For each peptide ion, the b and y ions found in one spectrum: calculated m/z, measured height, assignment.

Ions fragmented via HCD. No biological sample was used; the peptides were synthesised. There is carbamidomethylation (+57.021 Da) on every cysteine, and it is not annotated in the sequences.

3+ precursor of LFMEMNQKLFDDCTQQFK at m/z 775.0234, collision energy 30
    147.113|15 (y1)
    261.160|100 (b2)
    294.181|25 (y2)
    392.200|9 (b3)
    406.192|3 (y6^2)
    422.240|18 (y3)
    511.744|2 (b8^2)
    521.243|12 (b4)
    550.298|13 (y4)
    594.753|6 (y9^2)
    651.346|20 (y5)
    715.343|5 (y11^2)
    811.377|31 (y6)
    836.393|14 (y13^2)
    901.914|28 (y14^2)
    926.404|44 (y7)
    966.435|14 (y15^2)
    1022.480|20 (b8)
    1031.955|37 (y16^2)
    1041.431|78 (y8)
    1105.489|13 (y17^2)
    1135.564|7 (b9)
    1188.499|78 (y9)
    1301.583|44 (y10)

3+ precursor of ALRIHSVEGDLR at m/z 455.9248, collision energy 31
    175.119|11 (y1)
    185.128|2 (b2)
    288.203|100 (y2)
    296.190|32 (b5^2)
    339.706|45 (b6^2)
    341.230|9 (b3)
    389.240|6 (b7^2)
    403.230|2 (y3)
    453.761|7 (b8^2)
    454.314|5 (b4)
    456.730|1 (y8^2)
    460.251|17 (y4)
    482.272|2 (b9^2)
    539.786|11 (b10^2)
    589.294|42 (y5)
    591.373|17 (b5)
    647.865|2 (y11^2)
    678.405|7 (b6)
    688.362|12 (y6)
    775.394|11 (y7)

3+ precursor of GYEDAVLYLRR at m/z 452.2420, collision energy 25
    175.119|2 (y1)
    221.092|9 (b2)
    360.729|2 (y5^2)
    410.264|3 (y6^2)
    445.782|13 (y7^2)
    503.296|30 (y8^2)
    567.817|100 (y9^2)

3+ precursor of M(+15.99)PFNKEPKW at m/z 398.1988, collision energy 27
    205.097|18 (y1)
    215.626|10 (y3^2)
    245.095|4 (b2)
    333.192|18 (y2)
    344.195|9 (y5^2)
    382.176|4 (b6^2)
    401.216|14 (y6^2)
    430.245|100 (y3)
    474.751|15 (y7^2)
    494.750|2 (b8^2)
    506.207|3 (b4)
    523.277|51 (y8^2)
    559.287|6 (y4)
    634.302|2 (b5)
    687.382|3 (y5)
    801.425|6 (y6)
    948.494|4 (y7)

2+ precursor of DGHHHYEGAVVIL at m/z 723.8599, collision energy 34
    132.102|3 (y1)
    245.186|12 (y2)
    310.115|2 (b3)
    374.152|2 (b6^2)
    438.673|5 (b7^2)
    447.173|4 (b4)
    467.184|31 (b8^2)
    502.702|100 (b9^2)
    552.236|31 (b10^2)
    584.232|9 (b5)
    601.771|3 (b11^2)
    747.296|5 (b6)
    876.338|4 (b7)
    933.360|3 (b8)
    1004.397|23 (b9)
    1103.465|16 (b10)
    1202.534|6 (b11)

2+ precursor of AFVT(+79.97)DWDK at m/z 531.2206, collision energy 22
    147.113|20 (y1)
    219.113|82 (b2)
    262.140|8 (y2)
    318.181|11 (b3)
    422.168|18 (y6^2)
    448.219|7 (y3)
    495.702|46 (y7^2)
    563.246|8 (y4)
    614.222|6 (b5)
    744.260|34 (y5)
    843.328|100 (y6)
    915.328|13 (b7)
    990.397|7 (y7)

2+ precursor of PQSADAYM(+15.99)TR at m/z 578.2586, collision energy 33
    175.119|6 (y1)
    226.119|88 (b2)
    276.167|4 (y2)
    313.151|18 (b3)
    384.188|4 (b4)
    423.202|8 (y3)
    499.215|7 (b5)
    529.732|3 (y9^2)
    570.252|12 (b6)
    586.265|16 (y4)
    657.302|31 (y5)
    772.329|21 (y6)
    843.367|20 (y7)
    930.399|100 (y8)
    1058.457|19 (y9)

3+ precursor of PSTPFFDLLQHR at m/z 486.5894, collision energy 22
    175.119|5 (y1)
    185.092|12 (b2)
    220.622|1 (y3^2)
    277.164|8 (y4^2)
    286.140|9 (b3)
    312.178|13 (y2)
    333.706|21 (y5^2)
    391.219|8 (y6^2)
    440.236|34 (y3)
    464.754|9 (y7^2)
    530.261|16 (b5)
    538.288|7 (y8^2)
    553.320|31 (y4)
    586.814|100 (y9^2)
    637.338|55 (y10^2)
    642.325|2 (b11^2)
    666.405|10 (y5)
    677.329|4 (b6)
    680.854|67 (y11^2)
    781.432|15 (y6)
    792.356|27 (b7)
    905.440|11 (b8)
    928.500|5 (y7)
    1018.524|1 (b9)

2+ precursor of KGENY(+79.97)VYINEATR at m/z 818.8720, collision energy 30
    175.119|20 (y1)
    186.124|11 (b2)
    276.167|9 (y2)
    315.166|18 (b3)
    347.204|22 (y3)
    429.209|8 (b4)
    476.246|10 (y4)
    524.231|2 (b8^2)
    590.289|52 (y5)
    645.774|3 (b10^2)
    672.239|13 (b5)
    703.373|38 (y6)
    771.307|17 (b6)
    866.437|100 (y7)
    934.371|18 (b7)
    965.505|49 (y8)
    1047.455|19 (b8)
    1161.498|3 (b9)
    1208.535|25 (y9)
    1290.540|9 (b10)
    1322.578|31 (y10)
    1361.577|4 (b11)
    1451.620|3 (y11)
    1508.642|47 (y12)

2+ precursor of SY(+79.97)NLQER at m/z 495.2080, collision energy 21
    175.119|20 (y1)
    304.162|47 (y2)
    331.069|85 (b2)
    432.220|65 (y3)
    445.112|49 (b3)
    451.692|4 (y6^2)
    545.304|35 (y4)
    558.196|33 (b4)
    659.347|100 (y5)
    686.255|12 (b5)
    815.297|7 (b6)
    902.377|10 (y6)